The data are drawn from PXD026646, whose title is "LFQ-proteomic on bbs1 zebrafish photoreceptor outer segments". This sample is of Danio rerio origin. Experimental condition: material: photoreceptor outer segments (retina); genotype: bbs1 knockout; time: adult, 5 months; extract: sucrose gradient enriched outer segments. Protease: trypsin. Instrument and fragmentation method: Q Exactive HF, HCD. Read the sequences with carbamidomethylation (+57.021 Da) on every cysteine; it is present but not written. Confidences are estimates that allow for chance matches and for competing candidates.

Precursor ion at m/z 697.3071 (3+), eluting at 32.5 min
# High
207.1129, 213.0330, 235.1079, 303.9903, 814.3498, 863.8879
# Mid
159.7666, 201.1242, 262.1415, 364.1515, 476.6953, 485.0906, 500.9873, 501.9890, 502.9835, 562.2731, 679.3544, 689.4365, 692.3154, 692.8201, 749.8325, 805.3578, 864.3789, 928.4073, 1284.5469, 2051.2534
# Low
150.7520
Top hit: SFEVEDVDSSSHSSSPHTR (fairly confident)
Modified residues: none | Chemical formula: C85H128N26O36 | Calculated mass: 2088.8985 Da | Precursor mass error: +0.5 ppm | Explained intensity: 54% | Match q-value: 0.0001 | Protein: Septin 9b (septin9b, A0A2R8Q8Y9) | Residues: 13-31 | Neutral mass: 2088.899 Da
Assigned peaks:
207.1129: y3(2+)
814.3498: y15(2+)
863.8879: y16(2+)
235.1079: b2
928.4073: y17(2+)
364.1515: b3
749.8325: y14(2+)
805.3578: y15-H2O(2+)
692.8201: y13(2+)+i
692.3154: y13(2+)
1284.5469: y12